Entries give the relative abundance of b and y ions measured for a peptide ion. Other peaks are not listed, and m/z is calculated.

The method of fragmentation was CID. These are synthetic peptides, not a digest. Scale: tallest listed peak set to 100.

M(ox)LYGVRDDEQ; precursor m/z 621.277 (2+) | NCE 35
261.127 = 6 = b2
368.694 = 3 = b6(2+)
391.146 = 1 = y3
424.190 = 8 = b3
481.212 = 2 = b4
483.721 = 4 = b8(2+)
491.217 = 3 = y8(2+)
506.173 = 2 = y4
547.759 = 100 = y9(2+)
580.280 = 9 = b5
662.274 = 8 = y5
736.381 = 3 = b6
761.342 = 3 = y6
818.364 = 17 = y7
851.408 = 1 = b7
966.435 = 3 = b8
981.427 = 15 = y8
1094.511 = 7 = y9
1095.478 = 15 = b9

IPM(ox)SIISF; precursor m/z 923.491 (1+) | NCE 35
358.180 = 4 = b3
445.212 = 25 = b4
479.286 = 1 = y4
558.296 = 94 = b5
671.380 = 100 = b6
713.354 = 5 = y6
758.412 = 31 = b7
810.407 = 25 = y7

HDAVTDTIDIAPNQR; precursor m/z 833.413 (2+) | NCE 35
253.093 = 14 = b2
324.130 = 12 = b3
407.214 = 2 = y7(2+)
417.220 = 1 = y3
423.199 = 27 = b4
514.273 = 100 = y4
524.246 = 7 = b5
585.310 = 97 = y5
622.318 = 2 = y11(2+)
639.273 = 33 = b6
682.328 = 1 = b13(2+)
698.394 = 74 = y6
740.321 = 12 = b7
746.357 = 4 = b14(2+)
813.421 = 57 = y7
853.405 = 24 = b8
926.505 = 24 = y8
968.432 = 63 = b9
1027.553 = 57 = y9
1081.516 = 85 = b10
1142.580 = 36 = y10
1152.553 = 87 = b11
1243.628 = 97 = y11
1342.696 = 25 = y12
1363.649 = 3 = b13
1413.733 = 53 = y13
1491.707 = 4 = b14
1528.760 = 14 = y14

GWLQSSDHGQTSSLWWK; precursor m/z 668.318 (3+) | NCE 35
244.108 = 22 = b2
333.192 = 1 = y2
357.192 = 10 = b3
454.237 = 1 = y7(2+)
485.251 = 3 = b4
519.271 = 4 = y3
546.777 = 1 = y9(2+)
548.744 = 7 = b10(2+)
572.283 = 3 = b5
599.268 = 6 = b11(2+)
615.307 = 3 = y10(2+)
632.355 = 3 = y4
642.784 = 2 = b12(2+)
659.315 = 5 = b6
686.300 = 1 = b13(2+)
716.336 = 10 = y12(2+)
719.388 = 4 = y5
742.842 = 2 = b14(2+)
759.852 = 47 = y13(2+)
806.420 = 11 = y6
823.882 = 63 = y14(2+)
835.882 = 3 = b15(2+)
880.424 = 100 = y15(2+)
907.467 = 8 = y7
911.401 = 1 = b8
928.921 = 2 = b16(2+)

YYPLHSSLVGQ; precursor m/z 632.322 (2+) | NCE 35
204.098 = 19 = y2
303.166 = 11 = y3
327.134 = 20 = b2
416.250 = 3 = y4
424.187 = 2 = b3
469.259 = 53 = y9(2+)
503.282 = 7 = y5
530.777 = 7 = b9(2+)
537.271 = 5 = b4
550.790 = 7 = y10(2+)
559.287 = 18 = b10(2+)
590.314 = 6 = y6
674.330 = 7 = b5
727.373 = 6 = y7
761.362 = 4 = b6
840.457 = 3 = y8
848.394 = 4 = b7
937.510 = 100 = y9
961.478 = 27 = b8
1060.546 = 91 = b9
1117.568 = 27 = b10

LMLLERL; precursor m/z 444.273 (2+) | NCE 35
245.132 = 40 = b2
288.203 = 3 = y2
322.211 = 5 = y5(2+)
358.216 = 15 = b3
378.725 = 10 = b6(2+)
387.731 = 3 = y6(2+)
417.246 = 18 = y3
471.300 = 5 = b4
530.330 = 28 = y4
600.343 = 3 = b5
643.414 = 100 = y5
756.444 = 4 = b6
774.454 = 4 = y6

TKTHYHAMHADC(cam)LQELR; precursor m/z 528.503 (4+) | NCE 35
156.757 = 1 = b4(3+)
175.119 = 10 = y1
209.126 = 1 = y3(2+)
211.111 = 1 = b5(3+)
230.150 = 8 = b2
234.632 = 2 = b4(2+)
273.156 = 6 = y4(2+)
288.203 = 58 = y2
316.164 = 6 = b5(2+)
324.157 = 3 = b8(3+)
329.698 = 5 = y5(2+)
331.198 = 3 = b3
369.843 = 6 = b9(3+)
381.185 = 2 = y9(3+)
384.693 = 16 = b6(2+)
393.522 = 4 = b10(3+)
409.713 = 7 = y6(2+)
417.246 = 53 = y3
420.212 = 4 = b7(2+)
431.865 = 56 = b11(3+)
448.545 = 6 = y11(3+)
467.227 = 8 = y7(2+)
468.257 = 14 = b4
485.732 = 100 = b8(2+)
494.231 = 11 = y12(3+)
502.745 = 17 = y8(2+)
522.903 = 86 = b13(3+)
545.304 = 81 = y4
548.585 = 19 = y13(3+)
554.261 = 23 = b9(2+)
565.589 = 32 = b14(3+)
571.275 = 2 = y9(2+)
589.780 = 6 = b10(2+)
594.272 = 14 = y14(3+)
608.603 = 30 = b15(3+)
627.954 = 75 = y15(3+)
631.320 = 8 = b5
636.795 = 4 = y10(2+)
646.298 = 6 = b16(3+)
647.293 = 23 = b11(2+)
658.388 = 20 = y5
670.653 = 11 = y16(3+)
672.313 = 13 = y11(2+)
727.309 = 90 = b12(2+)
740.843 = 12 = y12(2+)
768.379 = 3 = b6
783.851 = 51 = b13(2+)
818.419 = 15 = y6
822.375 = 12 = y13(2+)
839.416 = 4 = b7
847.880 = 7 = b14(2+)
912.401 = 3 = b15(2+)
933.446 = 5 = y7
941.428 = 1 = y15(2+)
1004.483 = 1 = y8
1005.475 = 1 = y16(2+)

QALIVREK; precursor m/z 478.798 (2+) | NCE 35
313.187 = 50 = b3
405.745 = 75 = b7(2+)
432.257 = 50 = y3
531.325 = 100 = y4
644.409 = 75 = y5
757.493 = 100 = y6

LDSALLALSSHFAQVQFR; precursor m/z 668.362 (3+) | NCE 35
229.118 = 7 = b2
275.161 = 1 = y4(2+)
316.150 = 4 = b3
322.187 = 8 = y2
339.190 = 4 = y5(2+)
374.709 = 1 = y6(2+)
387.187 = 8 = b4
448.243 = 5 = y7(2+)
450.246 = 21 = y3
500.271 = 12 = b5
516.772 = 14 = y8(2+)
549.314 = 21 = y4
554.803 = 18 = b11(2+)
560.288 = 26 = y9(2+)
603.804 = 41 = y10(2+)
613.356 = 16 = b6
628.338 = 7 = b12(2+)
660.346 = 45 = y11(2+)
677.373 = 25 = y5
684.393 = 8 = b7
695.865 = 64 = y12(2+)
727.886 = 26 = b14(2+)
748.410 = 8 = y6
752.407 = 80 = y13(2+)
777.420 = 18 = b15(2+)
797.477 = 11 = b8
808.949 = 52 = y14(2+)
841.449 = 12 = b16(2+)
844.468 = 14 = y15(2+)
884.509 = 12 = b9
887.984 = 100 = y16(2+)
895.478 = 9 = y7
914.983 = 7 = b17(2+)
945.497 = 18 = y17(2+)
971.541 = 2 = b10
1032.537 = 3 = y8
1108.600 = 5 = b11
1206.601 = 2 = y10
1326.705 = 1 = b13

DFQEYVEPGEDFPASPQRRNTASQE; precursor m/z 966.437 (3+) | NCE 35
391.161 = 2 = b3
520.204 = 6 = b4
593.800 = 2 = y10(2+)
637.316 = 3 = y11(2+)
672.834 = 2 = y12(2+)
683.267 = 10 = b5
721.361 = 8 = y13(2+)
782.336 = 15 = b6
794.895 = 10 = y14(2+)
852.408 = 6 = y15(2+)
911.378 = 22 = b7
916.930 = 8 = y16(2+)
945.440 = 5 = y17(2+)
993.967 = 100 = y18(2+)
1046.966 = 1 = b18(2+)
1058.488 = 68 = y19(2+)
1108.022 = 45 = y20(2+)
1125.016 = 1 = b19(2+)
1189.554 = 28 = y21(2+)
1232.562 = 2 = b21(2+)
1254.075 = 18 = y22(2+)
1268.080 = 2 = b22(2+)
1309.522 = 2 = b11
1318.105 = 4 = y23(2+)
1456.590 = 1 = b12

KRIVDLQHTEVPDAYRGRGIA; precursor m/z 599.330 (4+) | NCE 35
242.494 = 1 = b6(3+)
285.203 = 1 = b2
363.237 = 1 = b6(2+)
396.727 = 5 = y7(2+)
427.266 = 3 = b7(2+)
432.246 = 100 = y8(2+)
473.283 = 6 = y5
495.796 = 13 = b8(2+)
497.356 = 3 = b4
511.279 = 1 = b13(3+)
514.599 = 33 = y14(3+)
534.958 = 2 = b14(3+)
538.286 = 7 = y10(2+)
546.320 = 7 = b9(2+)
557.285 = 1 = y15(3+)
587.820 = 12 = y11(2+)
589.313 = 24 = b15(3+)
610.841 = 3 = b10(2+)
612.383 = 32 = b5
629.384 = 1 = y6
633.322 = 2 = y17(3+)
652.341 = 17 = y12(2+)
660.375 = 6 = b11(2+)
702.865 = 34 = y13(2+)
704.039 = 33 = y19(3+)
708.902 = 4 = b12(2+)
712.387 = 1 = b18(3+)
725.467 = 6 = b6
731.394 = 1 = b19(3+)
756.073 = 2 = y20(3+)
766.415 = 29 = b13(2+)
769.089 = 13 = b20(3+)
771.395 = 34 = y14(2+)
792.448 = 1 = y7
835.424 = 2 = y15(2+)
853.525 = 18 = b7
863.485 = 2 = y8

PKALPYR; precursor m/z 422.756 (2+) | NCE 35
175.119 = 4 = y1
205.642 = 3 = b4(2+)
226.155 = 28 = b2
254.168 = 2 = b5(2+)
297.192 = 8 = b3
310.182 = 2 = y5(2+)
335.700 = 1 = b6(2+)
338.182 = 8 = y2
374.229 = 23 = y6(2+)
410.276 = 15 = b4
435.235 = 32 = y3
507.329 = 12 = b5
548.319 = 20 = y4
619.356 = 100 = y5
670.392 = 3 = b6
747.451 = 7 = y6